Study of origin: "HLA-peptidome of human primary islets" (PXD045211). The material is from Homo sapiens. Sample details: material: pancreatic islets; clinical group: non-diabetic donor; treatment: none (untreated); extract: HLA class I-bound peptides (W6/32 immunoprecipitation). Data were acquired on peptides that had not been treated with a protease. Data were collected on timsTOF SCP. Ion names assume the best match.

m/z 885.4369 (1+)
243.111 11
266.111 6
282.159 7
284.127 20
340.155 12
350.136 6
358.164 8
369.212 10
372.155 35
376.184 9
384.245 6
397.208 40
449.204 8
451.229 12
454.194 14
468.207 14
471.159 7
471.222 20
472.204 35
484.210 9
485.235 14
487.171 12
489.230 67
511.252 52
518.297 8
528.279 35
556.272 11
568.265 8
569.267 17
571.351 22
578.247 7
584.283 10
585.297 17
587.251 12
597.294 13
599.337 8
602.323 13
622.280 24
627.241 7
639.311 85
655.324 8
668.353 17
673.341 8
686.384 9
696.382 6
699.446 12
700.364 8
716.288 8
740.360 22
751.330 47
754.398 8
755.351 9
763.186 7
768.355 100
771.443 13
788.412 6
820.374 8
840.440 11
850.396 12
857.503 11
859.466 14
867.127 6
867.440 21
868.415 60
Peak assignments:
489.23,y4
602.32,y5
284.13,b3
397.21,b4
511.25,b5
639.31,b6
768.36,b7
471.22,y4-H2O
472.20,y4-NH3
585.30,y5-NH3
622.28,b6-NH3
751.33,b7-NH3
369.21,a4
740.36,a7
868.42,precursor-NH3
243.11,internal NQ
372.16,internal NQE
485.24,internal LNQE
Hits: {"DPALNQEV": "confident"}
Elemental formula: C37H60N10O15
Monoisotopic mass: 884.4240 Da
Precursor mass error: +6.4 ppm
From protein: Hypoxia-inducible factor 1-alpha (HIF1A, Q16665)
Residues: 467-474
Species: Homo sapiens
Neutral mass: 884.430 Da
Residues whose order the peaks leave open: D1-A3